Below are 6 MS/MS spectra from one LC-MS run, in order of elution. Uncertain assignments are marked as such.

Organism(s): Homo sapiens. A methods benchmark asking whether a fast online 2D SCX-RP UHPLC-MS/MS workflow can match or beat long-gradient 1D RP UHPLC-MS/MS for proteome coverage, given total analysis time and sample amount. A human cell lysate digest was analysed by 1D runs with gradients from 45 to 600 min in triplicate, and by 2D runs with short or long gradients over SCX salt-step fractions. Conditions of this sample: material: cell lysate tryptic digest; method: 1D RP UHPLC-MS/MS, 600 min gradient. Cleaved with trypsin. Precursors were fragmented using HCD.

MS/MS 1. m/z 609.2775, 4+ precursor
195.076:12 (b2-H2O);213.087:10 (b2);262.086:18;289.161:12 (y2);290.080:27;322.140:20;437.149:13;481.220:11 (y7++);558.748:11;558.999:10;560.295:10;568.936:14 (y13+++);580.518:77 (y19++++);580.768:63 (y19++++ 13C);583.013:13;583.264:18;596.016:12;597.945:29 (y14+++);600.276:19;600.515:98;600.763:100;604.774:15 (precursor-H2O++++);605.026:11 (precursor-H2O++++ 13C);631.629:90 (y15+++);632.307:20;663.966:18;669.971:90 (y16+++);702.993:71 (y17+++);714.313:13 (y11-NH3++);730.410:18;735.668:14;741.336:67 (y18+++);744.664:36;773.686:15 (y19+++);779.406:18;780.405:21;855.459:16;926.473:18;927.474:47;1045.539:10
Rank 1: N[Deamidated]PDVDTSFLPDRDREEEENR
Estimated confidence: medium
Close rivals: NPDVDTSFLPDRDREEEENR as its M+1 isotope, very low

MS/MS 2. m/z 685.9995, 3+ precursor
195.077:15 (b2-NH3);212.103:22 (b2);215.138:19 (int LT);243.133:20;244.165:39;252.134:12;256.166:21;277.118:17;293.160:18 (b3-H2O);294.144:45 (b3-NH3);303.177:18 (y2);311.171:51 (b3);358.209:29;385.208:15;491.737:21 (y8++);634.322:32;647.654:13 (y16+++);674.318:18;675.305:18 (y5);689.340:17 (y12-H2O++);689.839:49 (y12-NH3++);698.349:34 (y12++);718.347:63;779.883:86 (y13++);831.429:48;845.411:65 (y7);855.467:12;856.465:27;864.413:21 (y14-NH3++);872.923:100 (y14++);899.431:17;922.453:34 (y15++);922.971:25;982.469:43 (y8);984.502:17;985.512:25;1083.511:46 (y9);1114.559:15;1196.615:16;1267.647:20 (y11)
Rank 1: NPVWYQALTHGLNEEQR as its M+1 isotope
Estimated confidence: fairly high
Protein match: Importin-7 (IPO7, O95373)

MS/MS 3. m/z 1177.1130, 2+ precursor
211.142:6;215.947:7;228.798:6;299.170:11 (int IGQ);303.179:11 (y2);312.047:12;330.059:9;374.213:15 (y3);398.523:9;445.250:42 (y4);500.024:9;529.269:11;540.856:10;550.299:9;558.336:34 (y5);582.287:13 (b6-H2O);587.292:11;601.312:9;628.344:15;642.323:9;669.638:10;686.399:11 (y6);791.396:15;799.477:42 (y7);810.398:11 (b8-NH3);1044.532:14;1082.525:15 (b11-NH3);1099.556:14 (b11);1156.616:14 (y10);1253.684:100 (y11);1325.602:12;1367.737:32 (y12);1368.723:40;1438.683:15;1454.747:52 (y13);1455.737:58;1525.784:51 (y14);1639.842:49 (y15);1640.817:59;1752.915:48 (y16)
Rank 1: AIGQTELNASNPEEVLQLAAQR as its M+1 isotope
Estimated confidence: fairly high
Protein match: Integrator complex subunit 8 (INTS8, Q75QN2)

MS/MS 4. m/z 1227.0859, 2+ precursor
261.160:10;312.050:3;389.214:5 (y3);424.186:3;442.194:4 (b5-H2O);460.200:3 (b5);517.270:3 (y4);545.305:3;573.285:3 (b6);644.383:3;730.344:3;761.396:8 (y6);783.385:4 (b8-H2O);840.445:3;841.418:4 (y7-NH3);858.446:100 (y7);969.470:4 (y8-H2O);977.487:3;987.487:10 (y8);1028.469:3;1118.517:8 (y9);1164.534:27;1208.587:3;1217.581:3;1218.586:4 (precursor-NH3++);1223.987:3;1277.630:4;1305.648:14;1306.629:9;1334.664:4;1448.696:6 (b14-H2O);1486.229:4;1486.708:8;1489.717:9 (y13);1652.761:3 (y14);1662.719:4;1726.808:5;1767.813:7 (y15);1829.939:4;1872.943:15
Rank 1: LGSSDILN[Deamidated]YSGNLMEPPFQNQK
Estimated confidence: fairly high
Close rivals: LGSSDILNYSGNLMEPPFQNQK as its M+1 isotope, very low
Protein match: Thioredoxin domain-containing protein 9 (TXNDC9, O14530)

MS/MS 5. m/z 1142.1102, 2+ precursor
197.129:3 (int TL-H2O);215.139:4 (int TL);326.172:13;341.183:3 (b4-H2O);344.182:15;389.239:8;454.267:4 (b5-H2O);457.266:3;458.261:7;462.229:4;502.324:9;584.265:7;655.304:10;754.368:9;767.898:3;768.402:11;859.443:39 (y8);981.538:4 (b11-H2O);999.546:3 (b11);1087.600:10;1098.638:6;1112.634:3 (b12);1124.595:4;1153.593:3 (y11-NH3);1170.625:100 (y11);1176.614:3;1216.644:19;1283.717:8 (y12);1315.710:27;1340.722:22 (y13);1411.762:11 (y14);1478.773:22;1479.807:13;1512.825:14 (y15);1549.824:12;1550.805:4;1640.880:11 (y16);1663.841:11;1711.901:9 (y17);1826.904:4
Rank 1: IASSIVAQTAGIPTLPWSGSGLR as its M+1 isotope
Estimated confidence: fairly high
Protein match: Acetyl-CoA carboxylase 1 (ACACA, Q13085)

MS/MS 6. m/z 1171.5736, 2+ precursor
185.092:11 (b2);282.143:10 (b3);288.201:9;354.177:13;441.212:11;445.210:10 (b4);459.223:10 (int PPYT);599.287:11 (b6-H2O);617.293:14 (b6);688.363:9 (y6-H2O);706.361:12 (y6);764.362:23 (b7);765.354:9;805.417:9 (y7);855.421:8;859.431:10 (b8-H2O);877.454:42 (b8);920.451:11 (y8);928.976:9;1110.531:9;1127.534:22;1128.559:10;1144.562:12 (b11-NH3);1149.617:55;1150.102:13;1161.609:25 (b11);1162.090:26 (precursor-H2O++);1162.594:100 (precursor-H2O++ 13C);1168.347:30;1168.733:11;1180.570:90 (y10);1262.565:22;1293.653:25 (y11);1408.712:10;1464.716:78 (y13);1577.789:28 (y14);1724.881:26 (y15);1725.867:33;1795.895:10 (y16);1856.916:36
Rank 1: SPPYTAFLGNLPYDVTEESIK as its M+1 isotope
Estimated confidence: fairly high
Protein match: Eukaryotic translation initiation factor 4B (EIF4B, P23588)